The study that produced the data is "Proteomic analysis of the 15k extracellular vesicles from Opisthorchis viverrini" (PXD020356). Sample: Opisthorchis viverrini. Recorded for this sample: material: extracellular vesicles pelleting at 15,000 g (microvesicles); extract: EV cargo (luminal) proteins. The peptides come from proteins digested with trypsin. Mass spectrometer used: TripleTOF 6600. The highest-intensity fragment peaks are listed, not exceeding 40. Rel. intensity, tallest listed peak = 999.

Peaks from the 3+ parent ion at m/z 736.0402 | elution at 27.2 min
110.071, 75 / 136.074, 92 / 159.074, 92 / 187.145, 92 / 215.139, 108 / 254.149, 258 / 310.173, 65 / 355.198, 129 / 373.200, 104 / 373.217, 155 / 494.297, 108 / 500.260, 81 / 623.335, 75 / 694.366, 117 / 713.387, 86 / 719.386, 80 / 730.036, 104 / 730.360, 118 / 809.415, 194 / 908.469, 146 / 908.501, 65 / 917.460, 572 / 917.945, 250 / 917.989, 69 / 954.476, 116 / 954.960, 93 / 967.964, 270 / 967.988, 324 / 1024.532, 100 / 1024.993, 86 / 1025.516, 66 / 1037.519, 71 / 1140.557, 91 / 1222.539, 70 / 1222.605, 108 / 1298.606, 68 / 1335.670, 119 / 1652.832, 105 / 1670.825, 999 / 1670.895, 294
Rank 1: GTLTYPTHINAEVDAEALYK (almost certain, 99%)
Modifications: none; Formula: C99H152N24O33; Calculated monoisotopic mass: 2205.0954 Da; Explained intensity: 67%; Cleavages seen: 13 of 19; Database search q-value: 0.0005; Measured neutral mass: 2205.099 Da; Residues the ladder does not order: G1-T2, P6-H8, N10-A11, A17-L18, Y19-K20
What each peak is:
  110.07 imm. H
  136.07 imm. Y
  159.07 b2
  187.15 int TL-CO
  215.14 int TL
  254.15 b3-H2O
  310.17 y2
  355.20 b4-H2O
  494.30 y4
  623.34 y5
  694.37 y6
  730.04 precursor-H2O(3+)
  730.36 precursor-NH3(3+)
  809.42 y7
  908.47 y8
  917.46 y16(2+)
  967.99 y17(2+)
  1024.53 y18(2+)
  1037.52 y9
  1222.61 y11
  1335.67 y12
  1652.83 y15-H2O
  1670.83 y15